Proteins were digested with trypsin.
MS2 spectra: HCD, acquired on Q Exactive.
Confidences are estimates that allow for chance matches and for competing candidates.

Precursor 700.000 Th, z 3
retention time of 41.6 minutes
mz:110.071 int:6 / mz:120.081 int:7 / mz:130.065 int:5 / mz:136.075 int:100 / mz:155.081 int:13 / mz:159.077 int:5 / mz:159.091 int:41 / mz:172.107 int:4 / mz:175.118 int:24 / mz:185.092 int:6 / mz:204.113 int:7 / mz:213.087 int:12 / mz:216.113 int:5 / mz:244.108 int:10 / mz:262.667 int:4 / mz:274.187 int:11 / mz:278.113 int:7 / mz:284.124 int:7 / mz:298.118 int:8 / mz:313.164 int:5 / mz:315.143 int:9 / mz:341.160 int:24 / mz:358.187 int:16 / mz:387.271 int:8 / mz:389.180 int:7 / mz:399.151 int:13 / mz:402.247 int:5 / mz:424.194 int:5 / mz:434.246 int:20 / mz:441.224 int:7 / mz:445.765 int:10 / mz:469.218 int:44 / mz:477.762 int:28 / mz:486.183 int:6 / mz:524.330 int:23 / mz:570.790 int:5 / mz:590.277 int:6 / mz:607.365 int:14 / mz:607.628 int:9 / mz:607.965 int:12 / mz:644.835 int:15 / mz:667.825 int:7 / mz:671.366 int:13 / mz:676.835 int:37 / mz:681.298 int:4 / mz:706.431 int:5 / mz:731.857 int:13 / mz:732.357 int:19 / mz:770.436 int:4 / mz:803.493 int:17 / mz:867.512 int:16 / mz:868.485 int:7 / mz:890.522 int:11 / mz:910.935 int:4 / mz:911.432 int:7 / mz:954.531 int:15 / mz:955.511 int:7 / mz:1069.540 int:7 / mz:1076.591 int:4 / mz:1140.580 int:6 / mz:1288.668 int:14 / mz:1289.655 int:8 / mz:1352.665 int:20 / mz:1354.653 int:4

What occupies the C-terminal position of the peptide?
Arginine, R.

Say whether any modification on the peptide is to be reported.
Yes, as follows: oxidation on M15.

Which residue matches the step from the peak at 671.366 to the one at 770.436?
A difference of 99.070 is observed; it matches valine (V), residue mass 99.068.

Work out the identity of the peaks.
110.07 = imm H | 136.08 = imm Y | 155.08 = int(PG) | 159.09 = imm W | 175.12 = y1+ | 185.09 = int(SP) | 213.09 = int(PD) | 216.11 = int(GW-CO) | 244.11 = int(GW) | 262.67 = y4++ | 274.19 = y2+ | 278.11 = b3+ | 284.12 = int(PDA) | 315.14 = int(WQ) | 341.16 = int(PGW) | 387.27 = y3+ | 399.15 = int(PDAD) | 402.25 = y7-CH4SO++ | 434.25 = y7++ | 445.77 = y8-CH4SO++ | 469.22 = int(PGWQ) | 477.76 = y8++ | 486.18 = int(PDADS) | 524.33 = y4+ | 570.79 = y10++ | 607.37 = y5-CH4SO+ | 607.63 = y16+++ | 607.97 = y16+++ isotope | 644.84 = y12-CH4SO++ | 667.83 = y12-H2O++ | 671.37 = y5+ | 676.84 = y12++ | 681.30 = int(PGWQPD) | 706.43 = y6-CH4SO+ | 731.86 = y13-H2O++ | 732.36 = y13-NH3++ | 770.44 = y6+ | 803.49 = y7-CH4SO+ | 890.52 = y8-CH4SO+ | 910.94 = y16++ | 911.43 = y16++ isotope | 1069.54 = y9+ | 1140.58 = y10+ | 1288.67 = y12-CH4SO+ | 1352.67 = y12+

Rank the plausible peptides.
* GGYPGWQPDADSPVM[+15.9949]HLVR, confident, 99%